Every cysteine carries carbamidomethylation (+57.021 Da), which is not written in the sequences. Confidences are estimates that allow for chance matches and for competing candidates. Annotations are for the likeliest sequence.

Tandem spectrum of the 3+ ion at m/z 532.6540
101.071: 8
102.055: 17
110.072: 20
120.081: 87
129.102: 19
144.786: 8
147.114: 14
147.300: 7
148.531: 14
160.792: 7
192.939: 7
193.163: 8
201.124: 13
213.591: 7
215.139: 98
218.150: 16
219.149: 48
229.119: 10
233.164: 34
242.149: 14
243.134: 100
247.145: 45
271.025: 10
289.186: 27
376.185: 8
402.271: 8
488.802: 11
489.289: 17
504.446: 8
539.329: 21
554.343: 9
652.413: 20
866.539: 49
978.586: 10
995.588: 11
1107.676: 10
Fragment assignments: 243.134 b2; 215.139 a2; 120.081 imm F; 866.539 y8; 219.149 int. VF-28; 247.145 int. VF; 289.186 y3; 539.329 y5; 652.413 y6; 110.072 imm H; 129.102 y1-18; 102.055 imm E; 489.289 y9-17^2; 218.150 y2; 242.149 int. LQ; 147.114 y1; 201.124 y2-17; 488.802 y9-18^2; 229.119 int. EV; 554.343 y10^2; 376.185 int. EVF; 101.071 imm Q; 402.271 y4
Peptide: IEVFLQTLLHLAAK
Probability correct: 99%
PTMs: none
Molecular formula: C76H126N18O19
Calculated monoisotopic mass: 1594.9447 Da
Mass error: -2.8 ppm
Cleavages seen: 9 of 13
Source protein: Nuclear cap-binding protein subunit 1 isoform X1 (ncbp1, A0AC58H8Y9)
Protein's organism: Danio rerio
Neutral mass: 1594.940 Da
Order taken from the database: I1-E2, V3-F4, L5-Q6, T7-L8

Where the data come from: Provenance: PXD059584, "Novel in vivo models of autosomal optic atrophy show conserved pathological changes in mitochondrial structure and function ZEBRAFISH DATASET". The sample was prepared from Danio rerio. Digested with trypsin. Data were collected on Q Exactive. The peak lists were processed by MaxQuant, which moves fragments of known charge to their 1+ m/z.